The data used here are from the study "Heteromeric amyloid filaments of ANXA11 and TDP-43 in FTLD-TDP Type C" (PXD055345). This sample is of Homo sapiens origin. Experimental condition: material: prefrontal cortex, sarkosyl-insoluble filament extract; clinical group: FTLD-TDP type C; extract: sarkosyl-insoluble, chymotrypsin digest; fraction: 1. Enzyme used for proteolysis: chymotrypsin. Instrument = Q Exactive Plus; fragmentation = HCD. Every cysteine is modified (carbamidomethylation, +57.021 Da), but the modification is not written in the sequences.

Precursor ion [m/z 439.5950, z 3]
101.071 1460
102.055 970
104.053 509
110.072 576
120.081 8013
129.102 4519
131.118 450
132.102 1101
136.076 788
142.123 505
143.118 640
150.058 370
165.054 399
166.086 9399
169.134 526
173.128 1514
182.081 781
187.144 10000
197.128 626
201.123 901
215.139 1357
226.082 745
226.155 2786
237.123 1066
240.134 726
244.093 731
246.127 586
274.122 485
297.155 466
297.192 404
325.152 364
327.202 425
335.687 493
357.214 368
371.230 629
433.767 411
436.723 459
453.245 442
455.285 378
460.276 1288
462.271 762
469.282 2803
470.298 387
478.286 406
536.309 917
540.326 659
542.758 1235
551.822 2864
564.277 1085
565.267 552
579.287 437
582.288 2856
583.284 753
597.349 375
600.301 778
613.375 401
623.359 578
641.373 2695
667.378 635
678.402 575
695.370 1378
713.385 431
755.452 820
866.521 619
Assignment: TIVNRGITPKAF, highly likely
PTMs: none
Chemical formula: C60H101N17O16
Backbone bonds with an ion: 5 of 11
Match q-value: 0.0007
Protein match: Calcium-independent phospholipase A2-gamma (PNPLA8, Q9NP80)
Location: 567-578
Protein's organism: Homo sapiens
Measured neutral mass: 1315.763 Da
Stretches of unproven order: T1-I2, V3-G6, I7-T8, P9-K10
Peak assignments:
120.081	F immonium
166.086	y1
187.144	a2
197.128	b2-H2O
215.139	b2
226.155	int(PK)
237.123	y2
297.192	int(PKA)
327.202	int(IVN)
462.271	y4
551.822	y10^2
613.375	a6
623.359	b6-H2O
641.373	b6